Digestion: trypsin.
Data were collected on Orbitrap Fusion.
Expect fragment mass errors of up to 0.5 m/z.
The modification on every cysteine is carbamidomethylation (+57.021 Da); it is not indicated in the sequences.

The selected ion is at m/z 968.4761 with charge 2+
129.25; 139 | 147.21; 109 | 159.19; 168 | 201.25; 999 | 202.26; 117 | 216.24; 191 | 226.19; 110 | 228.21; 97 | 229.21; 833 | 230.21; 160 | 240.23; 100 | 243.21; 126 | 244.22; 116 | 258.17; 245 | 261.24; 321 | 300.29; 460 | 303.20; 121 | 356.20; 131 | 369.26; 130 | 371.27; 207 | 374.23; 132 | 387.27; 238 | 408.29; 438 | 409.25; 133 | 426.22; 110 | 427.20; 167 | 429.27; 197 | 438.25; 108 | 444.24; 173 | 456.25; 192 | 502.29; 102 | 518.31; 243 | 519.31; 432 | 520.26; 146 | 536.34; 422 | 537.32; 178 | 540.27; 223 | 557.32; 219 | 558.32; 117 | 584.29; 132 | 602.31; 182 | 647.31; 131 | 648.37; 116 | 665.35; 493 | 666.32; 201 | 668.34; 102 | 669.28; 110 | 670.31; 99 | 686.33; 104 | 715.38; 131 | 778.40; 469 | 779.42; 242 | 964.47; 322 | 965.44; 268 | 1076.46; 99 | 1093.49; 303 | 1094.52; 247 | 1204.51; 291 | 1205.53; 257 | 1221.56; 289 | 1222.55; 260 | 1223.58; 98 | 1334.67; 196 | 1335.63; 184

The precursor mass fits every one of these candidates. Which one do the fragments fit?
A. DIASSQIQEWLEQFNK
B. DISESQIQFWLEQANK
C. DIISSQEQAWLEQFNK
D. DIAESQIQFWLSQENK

A.

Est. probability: 0.99
Fragment annotation:
* 129.25 = y1-H2O
* 147.21 = y1
* 159.19 = imm. W
* 201.25 = a2
* 229.21 = b2
* 243.21 = y2-H2O
* 261.24 = y2
* 300.29 = b3
* 369.26 = b4-H2O
* 387.27 = b4
* 408.29 = y3
* 409.25 = y3 M+1
* 456.25 = b5-H2O
* 518.31 = y4-H2O
* 519.31 = y4-NH3
* 520.26 = y4-NH3 M+1
* 536.34 = y4
* 537.32 = y4 M+1
* 584.29 = b6-H2O
* 602.31 = b6
* 665.35 = y5
* 666.32 = y5 M+1
* 715.38 = b7
* 778.40 = y6
* 779.42 = y6 M+1
* 964.47 = y7
* 1093.49 = y8
* 1094.52 = y8 M+1
* 1221.56 = y9
* 1222.55 = y9 M+1
* 1334.67 = y10
* 1335.63 = y10 M+1